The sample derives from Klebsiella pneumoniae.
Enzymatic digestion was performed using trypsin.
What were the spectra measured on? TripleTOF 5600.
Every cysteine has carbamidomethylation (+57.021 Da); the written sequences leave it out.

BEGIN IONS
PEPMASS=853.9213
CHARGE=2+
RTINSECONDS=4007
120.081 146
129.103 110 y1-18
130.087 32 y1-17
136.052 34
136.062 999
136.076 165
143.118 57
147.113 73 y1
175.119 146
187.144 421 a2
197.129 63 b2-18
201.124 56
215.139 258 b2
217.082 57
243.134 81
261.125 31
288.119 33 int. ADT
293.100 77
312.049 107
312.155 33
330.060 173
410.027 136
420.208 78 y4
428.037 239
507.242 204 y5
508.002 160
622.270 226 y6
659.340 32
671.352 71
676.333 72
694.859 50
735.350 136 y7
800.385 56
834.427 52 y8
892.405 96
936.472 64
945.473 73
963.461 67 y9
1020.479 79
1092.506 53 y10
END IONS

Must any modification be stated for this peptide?
Yes - deamidation on N11.

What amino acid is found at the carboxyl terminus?
K, lysine.

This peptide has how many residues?
The peptide has 16 residues.

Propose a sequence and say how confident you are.
  TLADTLEEVLN[Deamidated]SSADK [0.99]

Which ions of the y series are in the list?
y1, y4, y5, y6, y7, y8, y9 and y10.

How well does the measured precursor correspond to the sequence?
Referenced to the computed m/z of 853.9202, the error is +1.3 ppm.

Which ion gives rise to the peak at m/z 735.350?
Assignment for m/z 735.350: y7, i.e. the last 7 residues (LNSSADK), charge 1+.

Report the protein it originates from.
Membrane protein YqjD (NCTC9617_04667, A0A378FW87), residues 16 to 31; number of other genes with the same peptide: 1.